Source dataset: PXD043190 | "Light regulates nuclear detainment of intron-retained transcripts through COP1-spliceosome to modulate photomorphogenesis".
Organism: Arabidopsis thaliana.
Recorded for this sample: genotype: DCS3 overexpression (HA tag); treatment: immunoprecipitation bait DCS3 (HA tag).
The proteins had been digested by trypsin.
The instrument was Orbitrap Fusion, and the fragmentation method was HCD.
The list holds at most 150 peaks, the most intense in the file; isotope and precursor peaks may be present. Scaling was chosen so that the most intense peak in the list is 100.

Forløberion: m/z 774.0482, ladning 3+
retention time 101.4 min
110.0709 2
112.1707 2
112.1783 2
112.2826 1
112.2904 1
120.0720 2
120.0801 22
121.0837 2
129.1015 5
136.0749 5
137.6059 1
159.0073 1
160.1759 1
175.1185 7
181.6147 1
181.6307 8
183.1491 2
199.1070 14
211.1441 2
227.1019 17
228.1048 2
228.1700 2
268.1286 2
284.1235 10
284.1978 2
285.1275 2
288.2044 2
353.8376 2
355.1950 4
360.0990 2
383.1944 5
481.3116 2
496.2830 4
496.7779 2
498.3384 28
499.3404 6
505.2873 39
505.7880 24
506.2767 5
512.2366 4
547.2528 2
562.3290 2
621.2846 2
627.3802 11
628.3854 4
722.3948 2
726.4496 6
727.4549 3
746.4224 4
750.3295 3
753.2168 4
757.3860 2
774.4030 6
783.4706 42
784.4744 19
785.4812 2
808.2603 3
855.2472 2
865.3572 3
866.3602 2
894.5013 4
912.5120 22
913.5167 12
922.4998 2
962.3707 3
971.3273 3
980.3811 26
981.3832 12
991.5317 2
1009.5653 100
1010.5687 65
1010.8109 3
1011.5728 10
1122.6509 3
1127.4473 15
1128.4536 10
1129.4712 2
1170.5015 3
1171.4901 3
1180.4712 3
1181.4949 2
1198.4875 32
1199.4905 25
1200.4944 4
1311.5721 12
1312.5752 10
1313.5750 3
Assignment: KVYDDEDDFALPEGVEPLLR
Assignment confidence: 99%
Modified residues: none
Elemental formula: C104H158N24O36
Error: -1.8 ppm
Matched intensity: 88%
Measured neutral mass: 2319.123 Da
Assigned peaks: 120.08 Imm-F | 121.08 Imm-F isotope | 136.07 Imm-Y | 175.12 y1 | 199.11 internal PE-CO | 211.14 b2-NH3 | 227.10 internal PE | 228.10 internal PE isotope | 228.17 b2 | 284.12 internal PEG | 285.13 internal PEG isotope | 288.20 y2 | 383.19 internal PEGV | 481.31 y4-NH3 | 496.28 y9-H2O++ | 496.78 y9-NH3++ | 498.34 y4 | 499.34 y4 isotope | 505.29 y9++ | 505.79 y9++ isotope | 512.24 internal PEGVE | 621.28 b5 | 627.38 y5 | 628.39 y5 isotope | 726.45 y6 | 727.45 y6 isotope | 750.33 b6 | 783.47 y7 | 784.47 y7 isotope | 785.48 y7 2nd isotope | 865.36 b7 | 866.36 b7 isotope | 894.50 y8-H2O | 912.51 y8 | 913.52 y8 isotope | 962.37 b8-H2O | 980.38 b8 | 981.38 b8 isotope | 1009.57 y9 | 1010.57 y9 isotope | 1011.57 y9 2nd isotope | 1122.65 y10 | 1127.45 b9 | 1128.45 b9 isotope | 1180.47 b10-H2O | 1198.49 b10 | 1199.49 b10 isotope | 1200.49 b10 2nd isotope | 1311.57 b11 | 1312.58 b11 isotope | 1313.58 b11 2nd isotope